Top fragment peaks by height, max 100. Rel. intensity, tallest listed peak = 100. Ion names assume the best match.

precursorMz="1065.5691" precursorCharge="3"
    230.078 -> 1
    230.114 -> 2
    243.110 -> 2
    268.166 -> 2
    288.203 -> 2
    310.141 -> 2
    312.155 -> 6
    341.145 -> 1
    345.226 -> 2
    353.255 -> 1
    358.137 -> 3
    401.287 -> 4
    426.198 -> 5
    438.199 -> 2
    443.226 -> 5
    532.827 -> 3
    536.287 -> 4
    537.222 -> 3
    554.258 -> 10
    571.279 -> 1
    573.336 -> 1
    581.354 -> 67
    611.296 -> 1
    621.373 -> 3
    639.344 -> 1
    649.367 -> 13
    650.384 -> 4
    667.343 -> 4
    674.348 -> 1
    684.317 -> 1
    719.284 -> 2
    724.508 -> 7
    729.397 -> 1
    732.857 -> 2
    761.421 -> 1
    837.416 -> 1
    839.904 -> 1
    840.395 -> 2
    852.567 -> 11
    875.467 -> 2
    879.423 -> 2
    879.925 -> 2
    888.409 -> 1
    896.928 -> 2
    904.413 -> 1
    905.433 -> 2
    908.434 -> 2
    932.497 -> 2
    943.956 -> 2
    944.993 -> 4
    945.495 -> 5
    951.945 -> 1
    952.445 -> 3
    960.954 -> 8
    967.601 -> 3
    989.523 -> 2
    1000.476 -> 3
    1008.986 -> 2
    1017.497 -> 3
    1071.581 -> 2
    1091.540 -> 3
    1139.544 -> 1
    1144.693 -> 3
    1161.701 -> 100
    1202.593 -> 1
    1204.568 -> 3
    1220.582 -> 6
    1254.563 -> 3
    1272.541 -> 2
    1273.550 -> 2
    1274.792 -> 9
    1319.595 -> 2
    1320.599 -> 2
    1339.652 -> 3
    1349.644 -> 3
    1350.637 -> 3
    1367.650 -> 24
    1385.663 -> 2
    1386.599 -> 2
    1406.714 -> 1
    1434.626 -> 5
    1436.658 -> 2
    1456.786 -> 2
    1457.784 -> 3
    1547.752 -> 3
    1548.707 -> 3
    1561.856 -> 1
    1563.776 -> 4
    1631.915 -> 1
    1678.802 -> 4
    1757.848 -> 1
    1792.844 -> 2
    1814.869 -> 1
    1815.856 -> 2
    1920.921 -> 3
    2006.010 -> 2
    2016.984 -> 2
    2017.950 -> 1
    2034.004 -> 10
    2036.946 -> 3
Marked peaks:
- y2, 288.203
- y3, 401.287
- y6, 724.508
- y7, 852.567
- y8, 967.601
- y9 2+, 532.827
- y10, 1161.701
- y10 2+, 581.354
- y11, 1274.792
- y14, 1631.915
- y26 3+, 989.523
- b5, 536.287
- b6, 649.367
- b8, 875.467
- b10, 1091.540
- b11, 1220.582
- b12, 1367.650
- b13 2+, 732.857
- b14, 1563.776
- b15, 1678.802
- b15 2+, 839.904
- b16, 1792.844
- b16 2+, 896.928
- b17, 1920.921
- b17 2+, 960.954
- b18, 2034.004
- b18 2+, 1017.497
- b7-NH3, 729.397
- b12-H2O, 1349.644
- b12-NH3, 1350.637
- b16-NH3 2+, 888.409
- b17-H2O 2+, 951.945
- b17-NH3 2+, 952.445
- b18-NH3 2+, 1008.986
- a6, 621.373
- a12, 1339.652
- a18, 2006.010
- int(DN), 230.078
- int(NQ), 243.110
- int(PPD), 310.141
- int(PVD), 312.155
- int(PDQ), 341.145
- int(DNQ), 358.137
- int(PVDN), 426.198
- int(PPDQ), 438.199
- int(PVDNQ), 554.258
- int(PVDNQL), 667.343
- int(PETDEF), 719.284
- b15 2+ isotope, 840.395
Likeliest peptide: LN(+0.98)GIHLPETDEFPVDNQLPPDQPLIILR
Confidence: high, 95%
Other candidates: -
Chemical formula: C145H228N36O45
Calculated monoisotopic mass: 3193.6659 Da
Matched intensity: 77%
Bonds covered: 19 of 27
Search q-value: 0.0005
Source protein: Molybdate ABC transporter ATP-binding protein ModF (modF, A0A6L9JEW8)
Protein positions: 237-264
Protein's organism: Photorhabdus laumondii
Neutral mass: 3193.685 Da

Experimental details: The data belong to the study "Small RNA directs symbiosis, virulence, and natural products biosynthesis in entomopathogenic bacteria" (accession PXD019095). The biological material was derived from Photorhabdus laumondii. Proteins were subjected to digestion with trypsin. Instrument | Q Exactive.